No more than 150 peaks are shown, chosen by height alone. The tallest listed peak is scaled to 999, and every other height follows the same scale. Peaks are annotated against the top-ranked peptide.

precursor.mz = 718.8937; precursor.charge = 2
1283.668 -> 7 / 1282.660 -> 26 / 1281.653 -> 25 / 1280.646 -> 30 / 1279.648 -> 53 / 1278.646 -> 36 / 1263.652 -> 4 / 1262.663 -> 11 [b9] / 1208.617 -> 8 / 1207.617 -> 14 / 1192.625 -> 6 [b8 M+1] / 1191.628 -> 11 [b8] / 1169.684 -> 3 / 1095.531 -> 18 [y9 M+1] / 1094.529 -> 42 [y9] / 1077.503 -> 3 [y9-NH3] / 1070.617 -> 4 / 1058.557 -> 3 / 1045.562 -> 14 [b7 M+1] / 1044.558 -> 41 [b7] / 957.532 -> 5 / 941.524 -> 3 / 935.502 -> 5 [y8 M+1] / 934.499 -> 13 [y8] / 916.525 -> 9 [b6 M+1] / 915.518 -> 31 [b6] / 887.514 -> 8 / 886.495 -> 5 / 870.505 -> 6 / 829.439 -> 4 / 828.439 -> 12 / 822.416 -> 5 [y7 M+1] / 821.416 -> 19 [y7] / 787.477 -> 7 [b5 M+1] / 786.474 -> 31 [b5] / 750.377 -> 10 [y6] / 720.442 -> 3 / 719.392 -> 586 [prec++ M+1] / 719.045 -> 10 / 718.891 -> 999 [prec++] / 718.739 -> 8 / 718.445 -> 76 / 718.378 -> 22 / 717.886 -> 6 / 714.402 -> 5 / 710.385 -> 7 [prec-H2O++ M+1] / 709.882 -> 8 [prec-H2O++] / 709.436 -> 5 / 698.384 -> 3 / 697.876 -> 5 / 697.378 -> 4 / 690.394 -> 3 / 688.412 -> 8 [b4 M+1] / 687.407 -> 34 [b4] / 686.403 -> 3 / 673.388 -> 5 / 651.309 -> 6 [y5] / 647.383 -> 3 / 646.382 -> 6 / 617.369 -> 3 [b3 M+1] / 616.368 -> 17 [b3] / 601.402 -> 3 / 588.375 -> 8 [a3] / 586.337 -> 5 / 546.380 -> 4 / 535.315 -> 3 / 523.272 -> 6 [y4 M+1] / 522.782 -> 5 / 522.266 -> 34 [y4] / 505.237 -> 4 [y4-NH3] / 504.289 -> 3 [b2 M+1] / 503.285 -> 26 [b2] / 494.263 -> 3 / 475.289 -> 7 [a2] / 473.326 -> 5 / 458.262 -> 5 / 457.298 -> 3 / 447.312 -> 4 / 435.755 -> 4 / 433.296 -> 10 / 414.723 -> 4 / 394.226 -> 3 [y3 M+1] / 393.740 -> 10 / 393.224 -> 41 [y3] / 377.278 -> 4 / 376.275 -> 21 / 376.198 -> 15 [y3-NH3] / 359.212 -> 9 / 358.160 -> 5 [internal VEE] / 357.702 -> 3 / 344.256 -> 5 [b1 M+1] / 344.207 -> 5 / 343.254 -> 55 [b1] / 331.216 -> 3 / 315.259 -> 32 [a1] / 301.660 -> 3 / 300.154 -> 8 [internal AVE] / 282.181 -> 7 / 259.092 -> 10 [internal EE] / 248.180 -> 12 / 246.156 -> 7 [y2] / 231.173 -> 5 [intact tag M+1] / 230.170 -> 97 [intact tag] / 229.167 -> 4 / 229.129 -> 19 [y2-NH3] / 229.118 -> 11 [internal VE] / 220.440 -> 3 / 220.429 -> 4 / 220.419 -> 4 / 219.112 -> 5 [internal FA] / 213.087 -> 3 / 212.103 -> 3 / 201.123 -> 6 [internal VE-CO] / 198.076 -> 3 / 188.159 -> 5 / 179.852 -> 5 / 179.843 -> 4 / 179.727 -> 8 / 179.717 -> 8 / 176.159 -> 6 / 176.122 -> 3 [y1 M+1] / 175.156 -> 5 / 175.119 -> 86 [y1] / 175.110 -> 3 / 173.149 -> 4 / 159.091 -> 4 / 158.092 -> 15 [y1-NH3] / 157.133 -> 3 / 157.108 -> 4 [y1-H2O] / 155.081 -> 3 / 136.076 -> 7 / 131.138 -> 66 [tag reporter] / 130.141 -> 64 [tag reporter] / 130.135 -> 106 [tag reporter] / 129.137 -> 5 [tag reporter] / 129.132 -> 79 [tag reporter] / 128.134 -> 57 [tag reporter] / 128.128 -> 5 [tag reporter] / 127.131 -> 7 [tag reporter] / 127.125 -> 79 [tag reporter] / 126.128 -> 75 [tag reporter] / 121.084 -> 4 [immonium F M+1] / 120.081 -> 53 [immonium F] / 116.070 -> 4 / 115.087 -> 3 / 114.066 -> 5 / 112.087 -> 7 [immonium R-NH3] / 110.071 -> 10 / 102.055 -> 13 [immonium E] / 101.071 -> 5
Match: (tmt)-LC(cam)LAVEEFAR, probability 0.99
Mods: a TMT 6/10/11-plex tag on the N-terminus and carbamidomethylation on C2
Molecular formula: C61[13C]4H106N15[15N]O18S
Precursor error: +2.2 ppm
From protein: tRNA(Ile)-lysidine synthase (tilS, A0ABX6NC56)
Precursor neutral mass: 1435.773 Da
Order taken from the database: none

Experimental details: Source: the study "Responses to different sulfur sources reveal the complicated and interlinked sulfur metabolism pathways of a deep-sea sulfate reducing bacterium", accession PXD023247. Species sampled: Oceanidesulfovibrio marinus. Recorded for this sample: run type: fraction series; strain: CS1; material: cells. Digestion: trypsin. Instrument: Q Exactive Plus, HCD.